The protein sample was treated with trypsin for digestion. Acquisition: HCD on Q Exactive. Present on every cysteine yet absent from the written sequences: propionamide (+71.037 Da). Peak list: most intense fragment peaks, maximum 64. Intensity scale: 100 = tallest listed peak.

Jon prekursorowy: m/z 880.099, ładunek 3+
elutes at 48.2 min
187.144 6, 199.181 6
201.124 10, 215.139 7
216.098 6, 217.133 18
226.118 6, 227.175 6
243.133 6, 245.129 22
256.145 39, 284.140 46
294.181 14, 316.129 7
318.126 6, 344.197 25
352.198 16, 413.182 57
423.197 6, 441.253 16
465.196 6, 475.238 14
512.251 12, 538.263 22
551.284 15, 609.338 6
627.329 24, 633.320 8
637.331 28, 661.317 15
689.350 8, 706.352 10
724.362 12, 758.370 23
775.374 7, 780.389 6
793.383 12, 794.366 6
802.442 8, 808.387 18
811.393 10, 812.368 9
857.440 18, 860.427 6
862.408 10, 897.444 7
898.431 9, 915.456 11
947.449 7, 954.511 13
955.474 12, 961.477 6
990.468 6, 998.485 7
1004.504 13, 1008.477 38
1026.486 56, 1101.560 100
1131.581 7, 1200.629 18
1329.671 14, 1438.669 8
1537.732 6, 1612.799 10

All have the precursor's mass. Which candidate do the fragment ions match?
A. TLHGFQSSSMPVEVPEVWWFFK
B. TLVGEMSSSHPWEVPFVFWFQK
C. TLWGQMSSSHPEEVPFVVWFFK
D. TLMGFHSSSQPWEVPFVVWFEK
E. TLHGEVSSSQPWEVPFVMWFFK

Best fit: E

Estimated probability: 0.99
Assignments: 1101.560 y8; 413.182 PWE internal; 1026.486 b10; 284.140 PW internal; 256.145 PW-CO internal; 1008.477 b10-H2O; 637.331 b6; 344.197 VPF internal; 627.329 y4; 758.370 y5; 538.263 b5; 245.129 PF internal; 857.440 y6; 808.387 PFVMWF internal; 217.133 PF-CO internal; 1200.629 y9; 352.198 b3; 441.253 y3; 661.317 PFVMW internal; 551.284 y8++; 294.181 y2; 475.238 PFVM internal; 1329.671 y10; 1004.504 y7; 512.251 PWEV internal; 724.362 b7; 793.383 b8-H2O; 706.352 b7-H2O; 1612.799 y12; 811.393 b8; 898.431 b9; 1438.669 b13; 215.139 b2; 316.129 WE internal; 998.485 a10; 318.126 MW internal; 216.098 SQ internal; 465.196 MWF internal; 1537.732 b14; 423.197 HGEV internal; 187.144 a2; 226.118 QP internal; 609.338 a6